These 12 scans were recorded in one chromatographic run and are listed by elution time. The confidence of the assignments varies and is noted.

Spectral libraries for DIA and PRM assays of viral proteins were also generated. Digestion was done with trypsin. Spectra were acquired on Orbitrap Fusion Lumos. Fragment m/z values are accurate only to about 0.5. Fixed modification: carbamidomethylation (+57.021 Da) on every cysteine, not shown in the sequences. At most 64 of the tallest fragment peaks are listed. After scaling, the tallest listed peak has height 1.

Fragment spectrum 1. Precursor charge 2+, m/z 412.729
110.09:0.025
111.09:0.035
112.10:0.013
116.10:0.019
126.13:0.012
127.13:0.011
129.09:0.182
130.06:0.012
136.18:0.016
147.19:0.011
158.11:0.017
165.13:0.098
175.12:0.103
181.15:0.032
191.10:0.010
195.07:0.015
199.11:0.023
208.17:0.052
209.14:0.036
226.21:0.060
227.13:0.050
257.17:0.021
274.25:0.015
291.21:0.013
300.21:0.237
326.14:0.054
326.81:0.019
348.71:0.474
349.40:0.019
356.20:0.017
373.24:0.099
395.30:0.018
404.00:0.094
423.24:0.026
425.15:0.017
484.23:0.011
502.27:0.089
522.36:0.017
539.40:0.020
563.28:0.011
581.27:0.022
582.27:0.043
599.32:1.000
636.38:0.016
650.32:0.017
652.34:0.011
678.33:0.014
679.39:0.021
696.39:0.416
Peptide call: not identified

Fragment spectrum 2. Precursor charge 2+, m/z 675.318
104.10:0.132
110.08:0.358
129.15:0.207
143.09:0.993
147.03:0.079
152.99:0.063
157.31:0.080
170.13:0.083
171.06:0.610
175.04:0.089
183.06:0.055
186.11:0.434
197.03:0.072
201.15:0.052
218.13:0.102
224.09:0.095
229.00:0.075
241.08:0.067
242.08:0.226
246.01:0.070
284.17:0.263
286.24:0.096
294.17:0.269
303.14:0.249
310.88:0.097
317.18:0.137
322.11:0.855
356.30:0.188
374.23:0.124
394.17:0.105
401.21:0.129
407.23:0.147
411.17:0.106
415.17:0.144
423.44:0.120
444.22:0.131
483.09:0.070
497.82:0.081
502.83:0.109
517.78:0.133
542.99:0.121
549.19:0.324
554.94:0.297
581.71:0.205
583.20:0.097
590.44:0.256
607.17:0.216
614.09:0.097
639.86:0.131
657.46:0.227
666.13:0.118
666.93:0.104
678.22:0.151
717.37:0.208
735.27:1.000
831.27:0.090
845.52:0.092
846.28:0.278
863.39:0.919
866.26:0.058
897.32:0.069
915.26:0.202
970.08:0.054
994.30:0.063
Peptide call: AVANMQGEMDRK
Est. probability: 0.99
Share of listed intensity explained: 49%
Interpreted peaks:
  104.10 immonium M
  143.09 a2
  147.03 y1
  152.99 b2-H2O
  171.06 b2
  224.09 b3-H2O
  242.08 b3
  303.14 y2
  497.82 y8 2+
  549.19 y4
  554.94 y9 2+
  590.44 y10 2+
  639.86 y11 2+
  666.13 p-H2O 2+
  678.22 y5
  735.27 y6
  846.28 y7-NH3
  863.39 y7
  915.26 b9-NH3
  994.30 y8

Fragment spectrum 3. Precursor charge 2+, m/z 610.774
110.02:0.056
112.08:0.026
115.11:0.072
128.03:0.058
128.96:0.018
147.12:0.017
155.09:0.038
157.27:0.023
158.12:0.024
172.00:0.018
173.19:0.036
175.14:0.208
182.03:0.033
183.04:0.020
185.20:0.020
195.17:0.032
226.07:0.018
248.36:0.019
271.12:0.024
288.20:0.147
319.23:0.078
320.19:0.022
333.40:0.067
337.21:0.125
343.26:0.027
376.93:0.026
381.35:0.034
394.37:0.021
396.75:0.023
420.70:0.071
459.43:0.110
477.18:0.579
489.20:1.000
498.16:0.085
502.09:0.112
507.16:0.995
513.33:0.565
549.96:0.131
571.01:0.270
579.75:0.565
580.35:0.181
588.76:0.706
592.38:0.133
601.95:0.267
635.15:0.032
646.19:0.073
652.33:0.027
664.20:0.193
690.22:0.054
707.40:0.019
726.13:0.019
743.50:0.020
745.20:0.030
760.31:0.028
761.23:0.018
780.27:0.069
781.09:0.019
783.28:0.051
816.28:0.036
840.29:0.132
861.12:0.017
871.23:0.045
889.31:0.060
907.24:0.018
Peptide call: none found

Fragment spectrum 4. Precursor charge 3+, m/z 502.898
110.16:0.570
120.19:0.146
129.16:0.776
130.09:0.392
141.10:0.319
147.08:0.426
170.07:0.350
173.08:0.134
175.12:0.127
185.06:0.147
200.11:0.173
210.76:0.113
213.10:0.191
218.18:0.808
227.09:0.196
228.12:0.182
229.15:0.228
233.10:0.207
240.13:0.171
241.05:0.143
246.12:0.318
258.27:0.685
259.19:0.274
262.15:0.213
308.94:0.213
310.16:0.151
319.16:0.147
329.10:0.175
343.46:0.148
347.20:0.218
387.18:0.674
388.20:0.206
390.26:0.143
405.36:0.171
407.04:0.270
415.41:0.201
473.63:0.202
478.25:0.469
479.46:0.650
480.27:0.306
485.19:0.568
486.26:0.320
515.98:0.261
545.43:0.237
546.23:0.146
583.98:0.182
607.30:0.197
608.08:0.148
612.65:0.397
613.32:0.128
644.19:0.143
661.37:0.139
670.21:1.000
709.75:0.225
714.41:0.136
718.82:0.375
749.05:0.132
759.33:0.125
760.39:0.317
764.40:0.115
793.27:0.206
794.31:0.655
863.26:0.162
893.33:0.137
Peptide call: APDGHHVWEMEAK
Est. probability: 0.99
Share of listed intensity explained: 37%
Interpreted peaks:
  110.16 immonium H
  129.16 y1-H2O
  141.10 a2
  147.08 y1
  218.18 y2
  347.20 y3
  478.25 y4 or b5
  479.46 y12 3+
  583.98 y9 2+
  607.30 y5
  612.65 y10 2+
  670.21 y11 2+
  714.41 b7
  718.82 y12 2+
  793.27 y6

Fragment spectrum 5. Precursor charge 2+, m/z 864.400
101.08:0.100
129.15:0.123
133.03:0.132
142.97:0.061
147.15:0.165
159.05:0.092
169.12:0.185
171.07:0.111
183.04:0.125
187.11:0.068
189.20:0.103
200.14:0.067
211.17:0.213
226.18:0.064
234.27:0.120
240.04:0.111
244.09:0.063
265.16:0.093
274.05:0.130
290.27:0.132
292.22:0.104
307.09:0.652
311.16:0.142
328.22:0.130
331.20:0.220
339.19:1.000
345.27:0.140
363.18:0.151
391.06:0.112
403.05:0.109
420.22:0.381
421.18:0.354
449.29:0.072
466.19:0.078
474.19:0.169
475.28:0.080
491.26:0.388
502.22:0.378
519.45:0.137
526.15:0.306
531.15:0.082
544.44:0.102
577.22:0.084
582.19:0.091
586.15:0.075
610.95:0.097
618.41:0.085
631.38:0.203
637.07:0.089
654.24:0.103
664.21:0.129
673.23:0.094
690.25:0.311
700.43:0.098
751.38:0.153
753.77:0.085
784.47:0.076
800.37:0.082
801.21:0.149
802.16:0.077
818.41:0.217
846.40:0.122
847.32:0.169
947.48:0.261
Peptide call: VSTSDQYEQAQAICK
Est. probability: 0.99
Share of listed intensity explained: 30%
Interpreted peaks:
  129.15 y1-H2O
  147.15 y1
  159.05 a2
  169.12 b2-H2O
  187.11 b2
  307.09 y2
  420.22 y3
  474.19 y4-NH3 or y8 2+
  491.26 y4
  618.41 b6
  690.25 y6
  818.41 y7
  947.48 y8

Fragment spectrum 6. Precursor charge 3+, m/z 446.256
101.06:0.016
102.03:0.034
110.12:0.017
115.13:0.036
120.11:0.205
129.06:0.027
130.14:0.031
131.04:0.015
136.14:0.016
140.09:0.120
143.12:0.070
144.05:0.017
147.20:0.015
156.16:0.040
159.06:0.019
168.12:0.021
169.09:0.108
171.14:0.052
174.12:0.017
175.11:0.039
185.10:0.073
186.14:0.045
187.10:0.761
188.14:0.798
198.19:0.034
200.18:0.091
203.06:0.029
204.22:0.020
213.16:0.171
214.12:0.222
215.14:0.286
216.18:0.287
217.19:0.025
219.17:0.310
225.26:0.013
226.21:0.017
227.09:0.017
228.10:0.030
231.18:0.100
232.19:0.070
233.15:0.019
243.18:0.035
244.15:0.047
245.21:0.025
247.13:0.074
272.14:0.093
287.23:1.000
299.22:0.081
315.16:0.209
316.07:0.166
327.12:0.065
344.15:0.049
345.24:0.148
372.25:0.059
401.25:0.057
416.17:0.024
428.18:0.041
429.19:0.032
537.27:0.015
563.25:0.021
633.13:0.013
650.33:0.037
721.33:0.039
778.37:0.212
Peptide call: not identified

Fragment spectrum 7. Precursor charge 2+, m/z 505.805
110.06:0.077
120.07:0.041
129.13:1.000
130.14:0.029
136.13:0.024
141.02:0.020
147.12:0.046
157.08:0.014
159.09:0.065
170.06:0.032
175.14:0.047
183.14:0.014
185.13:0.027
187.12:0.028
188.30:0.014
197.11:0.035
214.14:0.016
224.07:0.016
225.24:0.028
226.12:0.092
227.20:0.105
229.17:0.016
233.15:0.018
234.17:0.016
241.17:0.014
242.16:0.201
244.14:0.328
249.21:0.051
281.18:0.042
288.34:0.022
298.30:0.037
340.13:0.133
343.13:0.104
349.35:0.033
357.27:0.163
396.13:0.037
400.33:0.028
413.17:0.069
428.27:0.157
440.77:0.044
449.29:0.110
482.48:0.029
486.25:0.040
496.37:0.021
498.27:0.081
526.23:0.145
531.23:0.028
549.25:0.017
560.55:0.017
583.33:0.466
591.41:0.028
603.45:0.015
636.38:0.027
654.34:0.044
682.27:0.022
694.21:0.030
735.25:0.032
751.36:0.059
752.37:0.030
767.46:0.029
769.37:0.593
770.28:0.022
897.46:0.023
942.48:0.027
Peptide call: LKWPELPK
Est. probability: 0.99
Share of listed intensity explained: 72%
Interpreted peaks:
  129.13 y1-H2O
  147.12 y1
  159.09 immonium W
  214.14 a2
  225.24 b2-NH3
  226.12 y2-H2O
  227.20 y2-NH3
  242.16 b2
  244.14 y2
  340.13 y3-NH3
  357.27 y3
  400.33 a3
  428.27 b3
  449.29 y7 2+
  486.25 y4
  583.33 y5
  636.38 b5-H2O
  654.34 b5
  751.36 y6-H2O
  767.46 b6
  769.37 y6
  770.28 y6 isotope
  897.46 y7

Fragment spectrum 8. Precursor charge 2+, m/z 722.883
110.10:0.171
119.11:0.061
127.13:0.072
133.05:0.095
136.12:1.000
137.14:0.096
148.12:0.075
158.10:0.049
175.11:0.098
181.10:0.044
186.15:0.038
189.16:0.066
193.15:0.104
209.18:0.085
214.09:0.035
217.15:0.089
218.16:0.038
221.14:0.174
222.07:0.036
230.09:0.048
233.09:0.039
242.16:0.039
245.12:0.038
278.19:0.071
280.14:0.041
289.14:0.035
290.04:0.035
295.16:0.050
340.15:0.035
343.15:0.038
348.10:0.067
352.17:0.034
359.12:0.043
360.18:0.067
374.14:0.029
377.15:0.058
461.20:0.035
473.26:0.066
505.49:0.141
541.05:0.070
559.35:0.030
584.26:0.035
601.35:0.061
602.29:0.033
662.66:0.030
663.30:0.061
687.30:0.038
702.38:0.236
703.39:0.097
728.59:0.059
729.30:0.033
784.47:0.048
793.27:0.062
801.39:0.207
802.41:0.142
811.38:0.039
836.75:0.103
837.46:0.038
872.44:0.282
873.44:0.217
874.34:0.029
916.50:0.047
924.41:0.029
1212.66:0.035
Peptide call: none found

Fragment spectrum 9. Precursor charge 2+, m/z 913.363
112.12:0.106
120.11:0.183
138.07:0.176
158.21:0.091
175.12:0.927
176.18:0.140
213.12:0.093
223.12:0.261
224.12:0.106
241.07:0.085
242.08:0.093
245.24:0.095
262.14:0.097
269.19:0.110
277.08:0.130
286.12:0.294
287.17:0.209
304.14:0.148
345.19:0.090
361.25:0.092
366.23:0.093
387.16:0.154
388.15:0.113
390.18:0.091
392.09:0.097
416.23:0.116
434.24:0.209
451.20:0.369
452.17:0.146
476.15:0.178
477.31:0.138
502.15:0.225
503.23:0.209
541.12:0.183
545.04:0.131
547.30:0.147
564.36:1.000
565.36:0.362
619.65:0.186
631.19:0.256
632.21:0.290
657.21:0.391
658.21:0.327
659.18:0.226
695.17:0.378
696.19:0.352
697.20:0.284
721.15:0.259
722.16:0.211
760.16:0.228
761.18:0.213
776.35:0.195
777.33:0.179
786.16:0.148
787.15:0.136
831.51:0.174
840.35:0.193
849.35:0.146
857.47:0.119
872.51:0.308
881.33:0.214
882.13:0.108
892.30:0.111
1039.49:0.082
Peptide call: no peptide assigned

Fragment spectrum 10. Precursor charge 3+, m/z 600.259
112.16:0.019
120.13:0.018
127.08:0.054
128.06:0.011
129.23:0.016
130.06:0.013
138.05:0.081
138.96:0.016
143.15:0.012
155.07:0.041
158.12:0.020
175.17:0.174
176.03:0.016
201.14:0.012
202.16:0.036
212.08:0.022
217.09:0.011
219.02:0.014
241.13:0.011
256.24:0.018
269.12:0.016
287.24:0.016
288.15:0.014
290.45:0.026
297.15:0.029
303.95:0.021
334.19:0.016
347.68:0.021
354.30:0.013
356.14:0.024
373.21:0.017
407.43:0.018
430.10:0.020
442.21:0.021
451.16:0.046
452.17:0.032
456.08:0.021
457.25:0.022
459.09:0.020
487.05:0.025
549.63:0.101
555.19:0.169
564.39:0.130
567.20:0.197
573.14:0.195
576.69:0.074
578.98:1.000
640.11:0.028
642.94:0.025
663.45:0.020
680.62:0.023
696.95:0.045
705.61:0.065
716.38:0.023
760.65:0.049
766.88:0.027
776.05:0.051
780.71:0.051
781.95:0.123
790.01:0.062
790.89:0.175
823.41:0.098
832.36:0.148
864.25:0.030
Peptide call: unassigned

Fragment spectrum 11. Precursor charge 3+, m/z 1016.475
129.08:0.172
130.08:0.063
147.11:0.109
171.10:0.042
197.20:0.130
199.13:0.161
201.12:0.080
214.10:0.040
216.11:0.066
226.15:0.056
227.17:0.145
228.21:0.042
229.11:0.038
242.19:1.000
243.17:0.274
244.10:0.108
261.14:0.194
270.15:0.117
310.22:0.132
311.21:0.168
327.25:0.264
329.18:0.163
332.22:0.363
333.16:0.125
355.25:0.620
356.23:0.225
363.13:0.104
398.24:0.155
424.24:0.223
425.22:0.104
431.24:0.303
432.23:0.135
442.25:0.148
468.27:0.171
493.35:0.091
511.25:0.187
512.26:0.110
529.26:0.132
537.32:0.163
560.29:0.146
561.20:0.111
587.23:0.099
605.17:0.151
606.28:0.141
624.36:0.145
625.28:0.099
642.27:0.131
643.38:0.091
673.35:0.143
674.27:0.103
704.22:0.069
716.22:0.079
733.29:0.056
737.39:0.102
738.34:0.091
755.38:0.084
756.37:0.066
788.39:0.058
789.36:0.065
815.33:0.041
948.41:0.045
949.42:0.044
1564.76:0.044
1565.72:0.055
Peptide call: unassigned

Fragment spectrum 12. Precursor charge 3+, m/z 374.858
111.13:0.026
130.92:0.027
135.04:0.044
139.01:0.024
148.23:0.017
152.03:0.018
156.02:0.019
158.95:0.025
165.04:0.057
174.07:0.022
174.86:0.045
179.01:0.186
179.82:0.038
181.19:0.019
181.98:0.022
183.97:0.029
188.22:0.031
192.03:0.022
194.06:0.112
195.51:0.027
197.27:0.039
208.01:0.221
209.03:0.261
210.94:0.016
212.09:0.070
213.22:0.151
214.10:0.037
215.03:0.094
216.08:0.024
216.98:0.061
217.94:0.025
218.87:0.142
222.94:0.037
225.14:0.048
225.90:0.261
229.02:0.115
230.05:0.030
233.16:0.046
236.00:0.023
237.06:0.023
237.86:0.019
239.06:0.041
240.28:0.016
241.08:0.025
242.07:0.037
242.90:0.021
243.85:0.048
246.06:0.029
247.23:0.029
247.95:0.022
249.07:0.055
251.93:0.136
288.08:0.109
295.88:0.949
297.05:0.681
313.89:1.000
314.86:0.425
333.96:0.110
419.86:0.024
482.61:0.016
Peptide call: none found